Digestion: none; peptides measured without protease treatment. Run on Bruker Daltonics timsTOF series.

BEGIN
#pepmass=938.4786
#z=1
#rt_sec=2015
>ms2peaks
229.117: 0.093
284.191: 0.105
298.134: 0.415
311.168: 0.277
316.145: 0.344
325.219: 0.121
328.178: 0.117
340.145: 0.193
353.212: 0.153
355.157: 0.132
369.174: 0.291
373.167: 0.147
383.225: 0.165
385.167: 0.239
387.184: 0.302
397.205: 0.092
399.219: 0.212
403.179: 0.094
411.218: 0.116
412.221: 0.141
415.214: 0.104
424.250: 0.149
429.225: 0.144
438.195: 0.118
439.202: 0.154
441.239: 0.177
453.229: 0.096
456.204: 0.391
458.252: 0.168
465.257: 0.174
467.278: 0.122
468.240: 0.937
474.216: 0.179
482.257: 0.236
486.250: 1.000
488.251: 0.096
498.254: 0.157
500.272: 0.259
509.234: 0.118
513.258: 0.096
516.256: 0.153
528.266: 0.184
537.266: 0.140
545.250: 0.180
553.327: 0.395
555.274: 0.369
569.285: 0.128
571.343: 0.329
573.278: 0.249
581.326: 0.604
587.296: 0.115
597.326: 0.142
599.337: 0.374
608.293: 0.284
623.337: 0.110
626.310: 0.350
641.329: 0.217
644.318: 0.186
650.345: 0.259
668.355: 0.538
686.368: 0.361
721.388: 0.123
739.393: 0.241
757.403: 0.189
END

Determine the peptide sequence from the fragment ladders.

The precursor, m/z 938.4786 with charge state 1+, has neutral mass 937.471 Da.

In the b series, reading runs from the N-terminus and begins at a proton (1.007):
b? 284.191: +283.184 = residues not identified by this step
b? 399.219: +115.028 = D
b? 486.250: +87.031 = S
b? 599.337: +113.087 = L/I
b? 686.368: +87.031 = S
b? 757.403: +71.035 = A
Subtracting water and the last b ion from MH+: 163.07 = Y

Result: (283.184 Da)DSLSAY, incomplete where a mass is shown. L is written for L/I.

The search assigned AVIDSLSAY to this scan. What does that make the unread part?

AVI weighs 283.190, for the gap of 283.184.
Peptide mass: 937.476 Da (calculated).

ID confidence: high, 85%
Next best: VTEVGLSAY (very low, 10%)
Marked peaks for the first candidate:
284.191	b3
298.134	int IDS-H2O
316.145	int IDS
328.178	int VID
340.145	y3
399.219	b4
403.179	int DSLS
415.214	int VIDS
429.225	int IDSL
453.229	y4
458.252	a5
468.240	b5-H2O
486.250	b5
571.343	a6
581.326	b6-H2O
599.337	b6
668.355	b7-H2O
686.368	b7
739.393	b8-H2O
757.403	b8